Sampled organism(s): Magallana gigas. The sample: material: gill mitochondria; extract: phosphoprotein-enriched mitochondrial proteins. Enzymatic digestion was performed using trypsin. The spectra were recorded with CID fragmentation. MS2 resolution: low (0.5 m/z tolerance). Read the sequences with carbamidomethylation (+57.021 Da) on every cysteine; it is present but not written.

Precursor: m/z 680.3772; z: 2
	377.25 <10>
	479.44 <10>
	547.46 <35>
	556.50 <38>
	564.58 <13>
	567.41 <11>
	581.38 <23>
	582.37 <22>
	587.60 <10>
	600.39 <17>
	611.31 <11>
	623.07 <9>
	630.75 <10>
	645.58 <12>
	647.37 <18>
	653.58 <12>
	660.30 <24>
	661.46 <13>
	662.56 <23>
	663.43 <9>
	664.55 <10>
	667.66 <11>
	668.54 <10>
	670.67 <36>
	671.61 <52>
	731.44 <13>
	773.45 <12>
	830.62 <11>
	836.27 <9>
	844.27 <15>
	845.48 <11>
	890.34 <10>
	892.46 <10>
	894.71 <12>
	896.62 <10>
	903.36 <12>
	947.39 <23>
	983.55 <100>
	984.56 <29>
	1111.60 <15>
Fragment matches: 660.30 y6, 773.45 y7 +I, 983.55 y9 +PL, 1111.60 y10 +Q, 556.50 y10 2+, 377.25 b3 +TFQ, 547.46 y10-H2O 2+, 671.61 precursor-H2O 2+, 661.46 y6 M+1, 984.56 y9 M+1
Best hit: TFQPLIESTPVK (90%)
Modified residues: none
Chemical formula: C63H102N14O19
Theoretical neutral mass: 1358.7446 Da
Precursor mass error: -3.5 ppm
Bonds covered: 4 of 11
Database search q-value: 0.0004
Measured neutral mass: 1358.740 Da
Residues the ladder does not order: T1-F2, P4-L5, E7-K12